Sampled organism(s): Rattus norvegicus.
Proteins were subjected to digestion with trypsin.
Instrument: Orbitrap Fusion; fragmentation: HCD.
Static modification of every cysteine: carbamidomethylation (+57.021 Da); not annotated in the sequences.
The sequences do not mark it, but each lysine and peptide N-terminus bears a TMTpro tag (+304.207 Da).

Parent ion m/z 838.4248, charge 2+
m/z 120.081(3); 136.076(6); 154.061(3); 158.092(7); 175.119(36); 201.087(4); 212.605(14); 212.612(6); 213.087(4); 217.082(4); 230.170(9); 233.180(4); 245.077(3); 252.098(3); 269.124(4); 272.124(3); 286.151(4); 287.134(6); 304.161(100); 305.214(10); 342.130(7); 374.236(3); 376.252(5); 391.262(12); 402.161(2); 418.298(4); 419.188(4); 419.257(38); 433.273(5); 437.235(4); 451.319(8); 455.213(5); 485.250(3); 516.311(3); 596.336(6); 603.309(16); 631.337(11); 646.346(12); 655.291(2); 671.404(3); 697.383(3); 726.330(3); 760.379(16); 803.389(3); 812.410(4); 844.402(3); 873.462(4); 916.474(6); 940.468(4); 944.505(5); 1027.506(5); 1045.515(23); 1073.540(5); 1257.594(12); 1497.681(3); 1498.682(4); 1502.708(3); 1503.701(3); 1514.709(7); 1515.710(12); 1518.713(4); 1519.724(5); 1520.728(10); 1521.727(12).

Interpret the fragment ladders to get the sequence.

The precursor is at m/z 838.4248, its charge is 2+, and its neutral mass is 1674.835 Da.

y ions: C-terminus first, starting mass water plus a proton (19.018):
y1 175.119: +156.101 = R
y2 304.161: +129.042 = E
y3 419.188: +115.027 = D
y5 603.309: +184.121 = maybe A + L/I; order not shown
y7 803.389: +200.080 = maybe A + E; order not shown
y8 916.474: +113.085 = L/I
y9 1045.515: +129.041 = E
y11 1257.594: +212.079 = maybe D + P; order not shown
Step from the final y ion to the whole peptide (MH+): 418.25 = N with the terminal +304.21

b ladder from the N-terminus, baseline proton = 1.007:
b1 419.257: +418.250 = N with the terminal +304.21
b2 516.311: +97.054 = P
b3 631.337: +115.026 = D
b4 760.379: +129.042 = E
b5 873.462: +113.083 = L/I
b6 944.505: +71.043 = A
b7 1073.540: +129.035 = E

These singly charged ions give only part of the sequence: NPDELAE(184.121 Da)DER. Any L could be I.

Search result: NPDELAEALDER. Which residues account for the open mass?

Gap 184.121 -> AL (184.121)
The whole peptide comes to 1674.839 Da, against 1674.835 measured.

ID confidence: secure
Fragment annotation: 158.09 -> y1-NH3, 175.12 -> y1, 201.09 -> internal AE, 213.09 -> internal PD, 217.08 -> internal DE-CO, 245.08 -> internal DE, 272.12 -> internal AEA, 286.15 -> y2-H2O, 287.13 -> y2-NH3, 304.16 -> y2, 305.21 -> cleaved tag, 342.13 -> internal PDE, 391.26 -> a1, 402.16 -> y3-NH3, 419.19 -> y3, 419.26 -> b1, 455.21 -> internal PDEL, 516.31 -> b2, 603.31 -> y5, 631.34 -> b3, 655.29 -> internal PDELAE, 760.38 -> b4, 803.39 -> y7, 873.46 -> b5, 916.47 -> y8, 944.51 -> b6, 1027.51 -> y9-H2O, 1045.52 -> y9, 1073.54 -> b7, 1257.59 -> y11